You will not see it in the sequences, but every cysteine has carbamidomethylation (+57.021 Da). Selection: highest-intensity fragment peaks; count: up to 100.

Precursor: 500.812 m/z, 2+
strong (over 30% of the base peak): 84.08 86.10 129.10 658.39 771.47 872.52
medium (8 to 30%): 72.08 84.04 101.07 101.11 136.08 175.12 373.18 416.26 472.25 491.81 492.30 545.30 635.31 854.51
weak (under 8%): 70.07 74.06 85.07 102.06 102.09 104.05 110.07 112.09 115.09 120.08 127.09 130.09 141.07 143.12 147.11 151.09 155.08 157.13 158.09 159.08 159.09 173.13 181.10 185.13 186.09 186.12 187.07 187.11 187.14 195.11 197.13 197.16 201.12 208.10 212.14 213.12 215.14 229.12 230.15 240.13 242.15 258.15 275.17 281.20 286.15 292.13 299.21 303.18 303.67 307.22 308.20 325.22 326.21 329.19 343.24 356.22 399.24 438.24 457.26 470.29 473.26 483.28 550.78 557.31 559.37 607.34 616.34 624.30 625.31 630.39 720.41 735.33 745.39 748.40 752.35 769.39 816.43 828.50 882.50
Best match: KTILELQR (secure, 99%)
Theoretical neutral mass: 999.6077 Da; Share of listed intensity explained: 55%; Bonds covered: 7 of 7; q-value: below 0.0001; Measured neutral mass: 999.609 Da; Order taken from the database: none
Marked peaks: 74.06 immonium T | 84.04 immonium E-H2O | 84.08 immonium K-NH3 | 86.10 immonium L/I | 101.07 immonium Q | 101.11 a1 | 102.06 immonium E | 112.09 immonium R-NH3 | 158.09 y1-NH3 | 175.12 y1 | 212.14 b2-H2O | 213.12 b2-NH3 | 230.15 b2 | 286.15 y2-NH3 | 303.18 y2 | 325.22 b3-H2O | 326.21 b3-NH3 | 343.24 b3 | 356.22 int ILE | 399.24 y3-NH3 | 416.26 y3 | 457.26 int TILE | 491.81 prec-H2O^2 | 492.30 prec-NH3^2 | 545.30 y4 | 658.39 y5 | 771.47 y6 | 854.51 y7-H2O | 872.52 y7

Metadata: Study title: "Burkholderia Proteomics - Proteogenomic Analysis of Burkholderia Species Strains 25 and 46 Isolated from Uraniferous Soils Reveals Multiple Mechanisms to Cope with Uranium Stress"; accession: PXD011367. Taxon: Burkholderia sp. H5.7(2011). Experimental condition: strain: SRS-46; genome: SAMN08567954; material: cells; treatment: uranyl nitrate; dose: 1000 µM uranium; time: 1 day; medium: 4 M medium with 0.04% yeast extract. The proteins had been digested by trypsin. Tandem mass spectra were obtained on Q Exactive.